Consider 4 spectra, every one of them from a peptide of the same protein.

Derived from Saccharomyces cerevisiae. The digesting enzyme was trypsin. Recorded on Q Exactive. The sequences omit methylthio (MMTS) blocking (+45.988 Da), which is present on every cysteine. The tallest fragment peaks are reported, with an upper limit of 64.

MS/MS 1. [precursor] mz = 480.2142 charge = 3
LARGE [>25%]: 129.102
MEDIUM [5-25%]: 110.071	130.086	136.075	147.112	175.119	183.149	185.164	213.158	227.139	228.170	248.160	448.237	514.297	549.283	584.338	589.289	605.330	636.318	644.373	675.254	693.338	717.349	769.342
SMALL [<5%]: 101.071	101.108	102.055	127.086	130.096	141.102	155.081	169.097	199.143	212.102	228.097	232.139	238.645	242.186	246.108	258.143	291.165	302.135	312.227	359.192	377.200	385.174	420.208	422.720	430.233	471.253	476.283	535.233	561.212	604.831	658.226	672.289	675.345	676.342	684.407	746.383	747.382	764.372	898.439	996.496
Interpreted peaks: 129.102 y1-18; 693.338 y7; 147.112 y1; 248.160 y2; 130.086 y1-17; 448.237 y4; 636.318 y6; 549.283 y5; 675.254 b6; 228.097 GST-18 internal; 102.055 imm(E); 561.212 b5; 764.372 y8; 246.108 GST internal; 101.108 imm(K); 377.200 y3; 658.226 b6-17; 430.233 y4-18; 302.135 TAE internal; 359.192 y3-18
Sequences that fit: {"CKGPENAGSTAETK": "99%"}
Probable second peptide in the scan: KVVIVKPHDEGSK, 3+, precursor 479.28. Ions: 228.170 b2; 291.165 y3; 420.208 y4; 535.233 y5; 672.289 y6; 769.342 y7

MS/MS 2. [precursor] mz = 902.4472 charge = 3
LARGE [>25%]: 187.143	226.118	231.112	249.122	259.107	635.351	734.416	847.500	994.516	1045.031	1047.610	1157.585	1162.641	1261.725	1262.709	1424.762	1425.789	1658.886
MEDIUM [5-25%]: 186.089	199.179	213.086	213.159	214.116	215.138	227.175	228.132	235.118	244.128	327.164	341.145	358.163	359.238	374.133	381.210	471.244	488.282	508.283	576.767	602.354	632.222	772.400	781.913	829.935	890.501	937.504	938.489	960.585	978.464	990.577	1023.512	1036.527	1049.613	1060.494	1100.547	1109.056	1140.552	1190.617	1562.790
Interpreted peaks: 226.118 PQ internal; 635.351 y5; 1424.762 y12; 1261.725 y11; 734.416 y6; 847.500 y7; 1162.641 y10; 249.122 a2; 259.107 b2-18; 1045.031 y18^2; 1157.585 y20^2; 1047.610 y9; 1658.886 y14; 994.516 y17^2; 374.133 b3-18; 829.935 y14^2; 199.179 IL-28 internal; 1036.527 y18-17^2; 327.164 PQT internal; 359.238 y3; 960.585 y8; 488.282 y4; 1109.056 y19^2; 235.118 PH internal; 772.400 y13-18^2; 213.086 DP internal; 1100.547 y19-17^2; 213.159 LV internal; 227.175 IL internal; 341.145 DPQ internal
Sequences that fit: {"EFDPQTTNNPHYVDSILVFEALR": "99%"}

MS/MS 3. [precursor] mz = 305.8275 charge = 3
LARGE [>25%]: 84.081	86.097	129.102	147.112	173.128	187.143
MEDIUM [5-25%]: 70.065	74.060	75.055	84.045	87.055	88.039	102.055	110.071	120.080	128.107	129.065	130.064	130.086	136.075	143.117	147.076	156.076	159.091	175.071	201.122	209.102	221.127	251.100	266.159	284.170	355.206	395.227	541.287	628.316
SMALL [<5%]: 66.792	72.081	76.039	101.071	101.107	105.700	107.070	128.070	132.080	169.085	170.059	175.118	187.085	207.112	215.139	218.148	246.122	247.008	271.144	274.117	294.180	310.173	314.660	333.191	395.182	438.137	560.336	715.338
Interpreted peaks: 86.097 imm(L/I); 173.128 a2; 84.081 imm(K-17); 147.112 y1; 129.102 y1-18; 147.076 SS-28 internal; 110.071 imm(H); 159.091 imm(W); 541.287 y4; 355.206 y3; 130.086 y1-17; 284.170 y2; 209.102 AH internal; 266.159 y2-18; 74.060 y1^2; 201.122 b2; 175.071 SS internal; 628.316 y5; 274.117 SW internal; 395.182 WAH internal; 246.122 SW-28 internal; 314.660 y5^2; 271.144 y4^2; 101.107 imm(K)
Sequences that fit: {"SLSSWAHK": "99%"}

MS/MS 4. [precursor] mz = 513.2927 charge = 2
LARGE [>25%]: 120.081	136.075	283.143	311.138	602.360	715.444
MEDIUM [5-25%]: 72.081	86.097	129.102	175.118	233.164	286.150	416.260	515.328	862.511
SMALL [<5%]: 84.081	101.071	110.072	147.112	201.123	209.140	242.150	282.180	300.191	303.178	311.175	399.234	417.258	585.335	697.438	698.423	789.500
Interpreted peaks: 715.444 y6; 136.075 imm(Y); 283.143 a2; 602.360 y5; 120.081 imm(F); 311.138 b2; 86.097 imm(L/I); 862.511 y7; 175.118 y1; 416.260 y3; 515.328 y4; 286.150 y2-17; 72.081 imm(V); 697.438 y6-18; 303.178 y2; 399.234 y3-17; 201.123 LS internal; 698.423 y6-17; 282.180 LSV-18 internal; 242.150 IQ internal; 300.191 LSV internal; 101.071 imm(Q); 585.335 y5-17
Sequences that fit: {"YFLSVIQR": "99%"}

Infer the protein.
ADP-ribosylation factor guanine nucleotide-exchange factor SEC7 (SEC7, P11075).